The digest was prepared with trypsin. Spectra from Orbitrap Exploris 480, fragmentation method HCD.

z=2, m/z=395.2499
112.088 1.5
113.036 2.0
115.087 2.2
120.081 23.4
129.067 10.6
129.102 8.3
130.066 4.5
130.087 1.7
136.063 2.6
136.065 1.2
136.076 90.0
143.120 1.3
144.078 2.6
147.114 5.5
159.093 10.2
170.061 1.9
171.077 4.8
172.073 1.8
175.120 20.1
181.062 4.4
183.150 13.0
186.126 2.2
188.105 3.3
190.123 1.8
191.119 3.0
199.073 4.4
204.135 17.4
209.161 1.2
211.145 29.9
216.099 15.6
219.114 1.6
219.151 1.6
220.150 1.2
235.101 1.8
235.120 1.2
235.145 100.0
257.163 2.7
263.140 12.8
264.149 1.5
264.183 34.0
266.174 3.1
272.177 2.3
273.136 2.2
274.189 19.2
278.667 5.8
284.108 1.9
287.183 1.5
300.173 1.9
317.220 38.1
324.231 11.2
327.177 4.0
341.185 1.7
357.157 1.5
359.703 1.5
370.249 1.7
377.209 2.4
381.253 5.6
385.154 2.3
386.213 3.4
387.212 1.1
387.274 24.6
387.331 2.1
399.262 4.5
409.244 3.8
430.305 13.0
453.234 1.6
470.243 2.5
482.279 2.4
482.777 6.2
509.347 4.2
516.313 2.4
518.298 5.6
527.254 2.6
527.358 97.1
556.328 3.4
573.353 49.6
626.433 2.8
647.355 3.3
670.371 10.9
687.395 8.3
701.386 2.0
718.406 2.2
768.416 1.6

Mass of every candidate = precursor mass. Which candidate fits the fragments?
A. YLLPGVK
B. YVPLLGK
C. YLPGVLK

YVPLLGK, listed as B. Matched ions (b and y): 2 for A, 8 for B and 2 for C.

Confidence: firm
Peak identities: y1-H2O at 129.10 | y1-NH3 at 130.09 | immonium Y at 136.08 | y1 at 147.11 | PL-CO internal at 183.15 | y2-H2O at 186.13 | y2 at 204.14 | PL internal at 211.15 | a2 at 235.15 | b2 at 263.14 | y5 2+ at 264.18 | y3 at 317.22 | PLL internal at 324.23 | PLLG internal at 381.25 | y4 at 430.31 | y5 at 527.36 | y6 at 626.43